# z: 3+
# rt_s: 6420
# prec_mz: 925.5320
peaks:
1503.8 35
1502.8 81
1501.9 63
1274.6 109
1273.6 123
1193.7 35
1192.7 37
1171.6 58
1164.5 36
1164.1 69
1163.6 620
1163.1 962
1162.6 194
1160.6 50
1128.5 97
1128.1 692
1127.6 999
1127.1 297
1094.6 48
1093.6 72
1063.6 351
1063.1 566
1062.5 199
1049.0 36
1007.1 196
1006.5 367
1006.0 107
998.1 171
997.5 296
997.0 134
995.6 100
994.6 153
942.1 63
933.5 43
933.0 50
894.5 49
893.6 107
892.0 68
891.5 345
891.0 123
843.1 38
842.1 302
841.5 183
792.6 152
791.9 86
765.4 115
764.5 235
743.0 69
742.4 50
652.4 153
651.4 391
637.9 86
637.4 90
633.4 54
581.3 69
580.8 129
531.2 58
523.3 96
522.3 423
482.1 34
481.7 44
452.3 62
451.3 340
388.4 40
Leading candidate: (+304.21)-FDEHEVVLPIVVVTELEAK(+304.21)
Probability correct: 99%
Modified residues: a TMTpro tag on the N-terminus and a TMTpro tag on K19 | Calculated mass: 2773.5763 Da | Precursor error: -0.8 ppm | Intensity explained: 59% | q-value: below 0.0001 | Measured neutral mass: 2773.574 Da
What each peak is: y1 at 451.3, b1 at 452.3, b5 2+ at 481.7, y2 at 522.3, y2 isotope at 523.3, b6 2+ at 531.2, b7 2+ at 580.8, y3-H2O at 633.4, b8 2+ or y9-H2O 2+ at 637.4, y3 at 651.4, y3 isotope at 652.4, y4 at 764.5, y4 isotope at 765.4, b11 2+ at 791.9, b12 2+ at 841.5, b13 2+ at 891.5, y5 at 893.6, y5 isotope at 894.5, y6 at 994.6, y6 isotope at 995.6, b15-H2O 2+ at 997.0, b15 2+ at 1006.5, b16 2+ at 1063.1, y7 at 1093.6, y7 isotope at 1094.6, b17 2+ at 1127.6, b7 at 1160.6, b18 2+ at 1163.1, y8 at 1192.7, y8 isotope at 1193.7, b8 at 1273.6, b8 isotope at 1274.6, y11 at 1501.9

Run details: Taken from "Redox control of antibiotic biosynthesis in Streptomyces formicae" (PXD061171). The sample comes from Streptomyces formicae. The sample: material: whole-cell biomass; medium: SFM agar; time: 5 days growth. Protein digestion was performed with trypsin. Setup: Orbitrap Eclipse, CID. Fragments were measured at unit resolution, so match them within 0.5 m/z.